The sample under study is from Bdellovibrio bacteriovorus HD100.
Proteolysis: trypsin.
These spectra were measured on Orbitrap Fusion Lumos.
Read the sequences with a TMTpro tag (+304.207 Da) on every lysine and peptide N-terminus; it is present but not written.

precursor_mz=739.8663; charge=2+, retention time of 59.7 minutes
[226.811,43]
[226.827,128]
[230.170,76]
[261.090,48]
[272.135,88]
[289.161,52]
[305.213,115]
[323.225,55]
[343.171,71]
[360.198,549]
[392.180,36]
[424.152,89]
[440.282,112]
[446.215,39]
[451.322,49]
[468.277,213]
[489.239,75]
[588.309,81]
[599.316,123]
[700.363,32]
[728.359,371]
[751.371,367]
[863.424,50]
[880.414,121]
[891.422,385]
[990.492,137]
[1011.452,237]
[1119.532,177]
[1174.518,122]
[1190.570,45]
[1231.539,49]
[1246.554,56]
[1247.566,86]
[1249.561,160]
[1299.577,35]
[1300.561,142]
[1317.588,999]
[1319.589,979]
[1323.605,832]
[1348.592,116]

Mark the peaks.
261.090	internal ME
272.135	y3-NH3
289.161	y3
305.213	tag ion
343.171	y4-NH3
360.198	y4
392.180	internal EYV
424.152	internal MEY
440.282	a1
468.277	b1
489.239	y5
588.309	y6
599.316	b2
700.363	a3
728.359	b3
751.371	y7
863.424	a4
880.414	y8
891.422	b4
990.492	b5
1011.452	y9
1119.532	b6
1190.570	b7

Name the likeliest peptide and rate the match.
YMEYVEAGGR (0.99)

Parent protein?
Adventurous gliding motility protein U (agmU, Q6MPL7), residues 845 to 854.

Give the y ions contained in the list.
y3, y4, y5, y6, y7, y8 and y9.